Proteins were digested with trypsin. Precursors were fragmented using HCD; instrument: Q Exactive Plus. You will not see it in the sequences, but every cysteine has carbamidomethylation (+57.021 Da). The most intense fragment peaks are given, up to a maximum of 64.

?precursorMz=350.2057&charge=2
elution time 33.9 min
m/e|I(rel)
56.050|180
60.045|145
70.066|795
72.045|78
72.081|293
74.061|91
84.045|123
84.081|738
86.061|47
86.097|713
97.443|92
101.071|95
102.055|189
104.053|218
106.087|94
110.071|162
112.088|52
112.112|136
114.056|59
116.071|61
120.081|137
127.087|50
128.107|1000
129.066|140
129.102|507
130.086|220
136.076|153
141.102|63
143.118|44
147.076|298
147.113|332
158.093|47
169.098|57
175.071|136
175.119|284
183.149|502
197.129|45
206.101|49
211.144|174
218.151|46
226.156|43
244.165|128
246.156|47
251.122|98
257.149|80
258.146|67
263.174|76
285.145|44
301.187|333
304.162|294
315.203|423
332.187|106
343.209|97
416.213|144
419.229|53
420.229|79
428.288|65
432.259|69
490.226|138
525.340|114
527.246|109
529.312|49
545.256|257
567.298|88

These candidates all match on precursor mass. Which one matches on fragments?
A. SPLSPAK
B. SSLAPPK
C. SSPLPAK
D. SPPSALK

C fits best. Matched b and y fragment ions: 3 for A, 5 for B, 7 for C and 1 for D.

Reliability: 98%
Peak identities:
mz,ion
147.113,y1
218.151,y2
315.203,y3
428.288,y4
525.340,y5
263.174,y5++
175.071,b2
129.102,y1-H2O
130.086,y1-NH3
60.045,a1
147.076,a2
70.066,immonium P
84.081,immonium K-NH3
86.097,immonium L/I